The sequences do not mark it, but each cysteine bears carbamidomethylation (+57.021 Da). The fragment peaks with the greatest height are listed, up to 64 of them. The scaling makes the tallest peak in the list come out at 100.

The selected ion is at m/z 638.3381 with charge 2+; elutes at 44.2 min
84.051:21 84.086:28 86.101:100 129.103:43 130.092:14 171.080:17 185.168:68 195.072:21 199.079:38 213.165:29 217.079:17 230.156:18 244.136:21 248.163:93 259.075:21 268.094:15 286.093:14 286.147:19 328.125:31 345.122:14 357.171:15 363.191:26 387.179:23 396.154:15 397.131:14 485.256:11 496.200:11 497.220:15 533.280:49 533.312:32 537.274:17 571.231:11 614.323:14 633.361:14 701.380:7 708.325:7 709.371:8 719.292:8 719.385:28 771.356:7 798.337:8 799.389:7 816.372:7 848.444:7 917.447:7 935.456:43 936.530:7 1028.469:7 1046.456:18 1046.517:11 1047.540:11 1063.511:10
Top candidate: IVQSESVGIDTK (prob. 99%)
Modified residues: none; Precursor mass error: -7.9 ppm; Explained intensity: 31%; Cleavages seen: 6 of 11; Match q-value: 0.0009; From protein: 3-deoxy-manno-octulosonate cytidylyltransferase (kdsB, A0AB37UZ65); Position in protein: 215-226; Taxon: Helicobacter pylori; Order not fixed by the main ion series: I1-V2, S6-I9, T11-K12
Peak assignments: 248.163: y2; 363.191: y3; 719.385: y7; 848.444: y8; 935.456: y9; 1063.511: y10; 129.103: y1-H2O; 701.380: y7-H2O; 917.447: y9-H2O; 1046.517: y10-NH3; 185.168: a2

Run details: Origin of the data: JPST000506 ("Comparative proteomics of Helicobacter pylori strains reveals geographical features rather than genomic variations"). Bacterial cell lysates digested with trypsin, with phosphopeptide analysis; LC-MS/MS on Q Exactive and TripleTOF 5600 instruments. The digest was prepared with trypsin.